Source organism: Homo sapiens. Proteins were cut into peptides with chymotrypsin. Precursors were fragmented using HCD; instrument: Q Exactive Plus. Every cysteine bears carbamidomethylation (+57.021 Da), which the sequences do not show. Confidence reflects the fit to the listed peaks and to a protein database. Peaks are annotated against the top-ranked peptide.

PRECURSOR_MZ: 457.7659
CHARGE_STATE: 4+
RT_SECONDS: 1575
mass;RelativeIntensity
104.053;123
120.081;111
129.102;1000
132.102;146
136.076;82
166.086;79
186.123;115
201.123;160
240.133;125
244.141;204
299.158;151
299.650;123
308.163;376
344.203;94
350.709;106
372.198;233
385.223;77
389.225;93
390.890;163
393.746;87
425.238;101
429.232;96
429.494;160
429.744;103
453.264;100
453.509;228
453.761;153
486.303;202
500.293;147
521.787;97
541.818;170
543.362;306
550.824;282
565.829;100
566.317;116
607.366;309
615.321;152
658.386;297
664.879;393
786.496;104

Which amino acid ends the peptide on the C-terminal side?
L/I, leucine or isoleucine.

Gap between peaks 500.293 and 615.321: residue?
Difference 115.028, in line with aspartate (D) (residue mass 115.027).

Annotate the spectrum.
y1 132.102, y5 543.362, y6 658.386, y7^2+ 393.746, y9^2+ 486.303, y10^2+ 550.824, y11^2+ 607.366, y12^2+ 664.879, b2 244.141, b3 372.198, b4 500.293, b5 615.321, b5^2+ 308.163, b7^2+ 429.232, b9^2+ 521.787, b10^3+ 390.890, b15^3+ 566.317, y10-18^2+ 541.818, b5-18^2+ 299.158, b5-17^2+ 299.650, a3 344.203, parent-18^4+ 453.264, parent-17^4+ 453.509, GK internal 186.123, parent-17^4+ M+1 453.761

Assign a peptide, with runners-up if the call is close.
1. RSQKDIEGKKDIRAAL 0.99

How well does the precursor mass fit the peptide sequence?
m/z (calc) = 457.7654; error = +1.0 ppm.

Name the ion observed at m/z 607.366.
Ion y11^2+ is the peak at m/z 607.366: the last 11 residues (IEGKKDIRAAL), charge 2+.